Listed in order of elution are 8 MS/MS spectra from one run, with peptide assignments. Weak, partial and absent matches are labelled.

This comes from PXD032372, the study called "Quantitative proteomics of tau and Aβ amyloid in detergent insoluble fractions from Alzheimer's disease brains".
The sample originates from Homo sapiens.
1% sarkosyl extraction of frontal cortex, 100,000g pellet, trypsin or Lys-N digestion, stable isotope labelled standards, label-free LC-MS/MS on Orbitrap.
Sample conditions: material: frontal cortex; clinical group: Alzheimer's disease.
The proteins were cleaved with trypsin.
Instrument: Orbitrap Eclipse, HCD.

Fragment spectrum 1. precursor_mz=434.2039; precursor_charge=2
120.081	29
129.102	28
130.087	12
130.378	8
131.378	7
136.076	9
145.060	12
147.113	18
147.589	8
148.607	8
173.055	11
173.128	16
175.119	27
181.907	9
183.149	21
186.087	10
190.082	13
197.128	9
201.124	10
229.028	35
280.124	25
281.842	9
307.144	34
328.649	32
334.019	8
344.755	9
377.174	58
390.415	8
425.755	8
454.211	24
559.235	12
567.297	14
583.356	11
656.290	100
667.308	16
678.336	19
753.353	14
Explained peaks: y1 = 147.113, y2 = 307.144, y3 = 454.211, y4 = 567.297, b2 = 173.055, y1-H2O = 129.102, y1-NH3 = 130.087, y5-NH3 = 678.336, a2 = 145.060, Imm-F = 120.081
Likeliest peptide: DGQLFC(cam)K, 0.98
Elemental formula: C37H58N10O12S | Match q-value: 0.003 | Stretches of unproven order: D1-G2

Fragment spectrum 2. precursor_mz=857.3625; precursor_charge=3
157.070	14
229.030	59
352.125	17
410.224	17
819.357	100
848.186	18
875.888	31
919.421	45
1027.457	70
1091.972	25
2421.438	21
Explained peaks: y13^2 = 819.357, y14^2 = 875.888, y15^2 = 919.421, y17^2 = 1027.457, y18^2 = 1091.972
Likeliest peptide: DSGQESESIPEYTAEEEREDNR, 0.60

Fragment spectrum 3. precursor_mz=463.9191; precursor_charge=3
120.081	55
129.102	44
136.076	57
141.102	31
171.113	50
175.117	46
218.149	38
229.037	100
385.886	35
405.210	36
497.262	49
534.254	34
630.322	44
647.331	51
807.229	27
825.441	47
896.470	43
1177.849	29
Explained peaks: y1 = 175.117, y3 = 405.210, y4 = 534.254, y5 = 647.331, b5 = 630.322
Likeliest peptide: KVIC(cam)ELLETER, 0.99
Elemental formula: C59H104N16O20S | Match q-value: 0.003 | Stretches of unproven order: K1-E5, T9-E10

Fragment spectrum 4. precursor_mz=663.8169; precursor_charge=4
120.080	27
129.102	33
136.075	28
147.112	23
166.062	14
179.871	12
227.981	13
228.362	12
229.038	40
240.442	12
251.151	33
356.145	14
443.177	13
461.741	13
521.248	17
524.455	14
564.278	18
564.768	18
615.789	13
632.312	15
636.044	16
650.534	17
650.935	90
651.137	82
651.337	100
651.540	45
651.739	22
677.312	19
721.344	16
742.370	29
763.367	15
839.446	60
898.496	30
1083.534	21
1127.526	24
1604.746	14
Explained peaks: y1 = 147.112, y7 = 742.370, y8 = 839.446, y14^2 = 763.367, b2 = 251.151, b9 = 1127.526, b9^2 = 564.278, b11^2 = 677.312, y1-H2O = 129.102, internal-PEE = 356.145, internal-PEES = 443.177, internal-PSHAQ = 521.248, Imm-F = 120.080, Imm-Y = 136.075
Likeliest peptide: IHYNSHFEVPEESPFPSHAQATK, 0.90
Elemental formula: C120H170N32O37 | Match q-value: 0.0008 | Stretches of unproven order: I1-H2, Y3-V9, P10-E11, E12-F15, S17-T22

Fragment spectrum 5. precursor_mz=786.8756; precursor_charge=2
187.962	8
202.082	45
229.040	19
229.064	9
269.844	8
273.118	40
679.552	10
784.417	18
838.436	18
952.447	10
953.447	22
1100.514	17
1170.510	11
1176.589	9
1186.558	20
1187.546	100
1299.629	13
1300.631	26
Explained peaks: y8 = 952.447, y10 = 1186.558, y11 = 1299.629, b2 = 202.082, b3 = 273.118, y8 isotope = 953.447, y11 isotope = 1300.631
Likeliest peptide: NSAISFDNSGIQYR as its M+1 isotope, 0.85
Elemental formula: C67H102N20O24 | Stretches of unproven order: N1-S2, S5-F6, D7-R14

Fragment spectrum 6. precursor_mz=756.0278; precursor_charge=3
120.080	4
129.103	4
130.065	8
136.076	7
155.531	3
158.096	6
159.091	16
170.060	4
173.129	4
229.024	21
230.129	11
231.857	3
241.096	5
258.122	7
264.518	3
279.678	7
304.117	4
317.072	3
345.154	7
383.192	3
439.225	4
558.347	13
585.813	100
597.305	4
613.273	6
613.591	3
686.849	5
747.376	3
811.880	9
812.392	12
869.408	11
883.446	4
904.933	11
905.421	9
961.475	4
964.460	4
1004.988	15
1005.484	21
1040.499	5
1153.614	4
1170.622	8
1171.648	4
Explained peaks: y5 = 558.347, y5^2 = 279.678, y11 = 1170.622, y11^2 = 585.813, y13^2 = 686.849, y15^2 = 811.880, y16^2 = 869.408, y17^2 = 904.933, y18^2 = 961.475, y19^2 = 1004.988, y20^2 = 1040.499, b2 = 258.122, b3 = 345.154, y11-NH3 = 1153.614, a2 = 230.129, internal-DPGL = 383.192, Imm-Y = 136.076, Imm-W = 159.091, y19^2 isotope = 1005.484
Likeliest peptide: WASLADSYSDPGLTEDGLGRR, 0.90
Elemental formula: C97H148N28O35 | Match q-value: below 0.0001 | Stretches of unproven order: S7-Y8, S9-D10, P11-D16, G17-R21

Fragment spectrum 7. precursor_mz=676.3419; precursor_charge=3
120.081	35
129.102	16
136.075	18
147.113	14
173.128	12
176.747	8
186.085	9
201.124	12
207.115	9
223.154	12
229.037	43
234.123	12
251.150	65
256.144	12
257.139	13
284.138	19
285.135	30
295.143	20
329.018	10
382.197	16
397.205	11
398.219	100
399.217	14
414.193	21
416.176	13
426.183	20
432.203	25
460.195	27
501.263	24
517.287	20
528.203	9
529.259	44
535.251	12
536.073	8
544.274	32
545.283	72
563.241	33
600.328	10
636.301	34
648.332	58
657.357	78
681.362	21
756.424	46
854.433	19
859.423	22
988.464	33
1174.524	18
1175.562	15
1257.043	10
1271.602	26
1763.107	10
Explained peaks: y1 = 147.113, y3 = 397.205, y7 = 859.423, y8 = 988.464, y9 = 1174.524, y10 = 1271.602, y10^2 = 636.301, b6 = 544.274, b7 = 657.357, b8 = 756.424, y1-H2O = 129.102, Imm-F = 120.081, Imm-Y = 136.075
Likeliest peptide: KGGSDVLVPWEDSFLSYK, 0.90
Elemental formula: C94H139N21O29 | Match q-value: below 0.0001 | Stretches of unproven order: K1-V6, D12-L15, S16-Y17

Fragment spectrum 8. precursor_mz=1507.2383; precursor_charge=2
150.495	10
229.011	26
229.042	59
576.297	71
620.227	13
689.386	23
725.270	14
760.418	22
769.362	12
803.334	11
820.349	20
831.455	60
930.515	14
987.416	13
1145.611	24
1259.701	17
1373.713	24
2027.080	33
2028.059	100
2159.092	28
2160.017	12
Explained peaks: y5 = 576.297, y6 = 689.386, y7 = 760.418, y8 = 831.455, y9 = 930.515, y11 = 1145.611, y13 = 1373.713, y19 = 2027.080, b10 = 987.416, b8-H2O = 725.270
Likeliest peptide: SYSSSSGSLMPSLENLDLSQVAAISNDLK, 0.90
Elemental formula: C127H209N33O49S | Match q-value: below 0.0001 | Stretches of unproven order: S1-M10, P11-L16, D17-L18, S19-Q20, S25-K29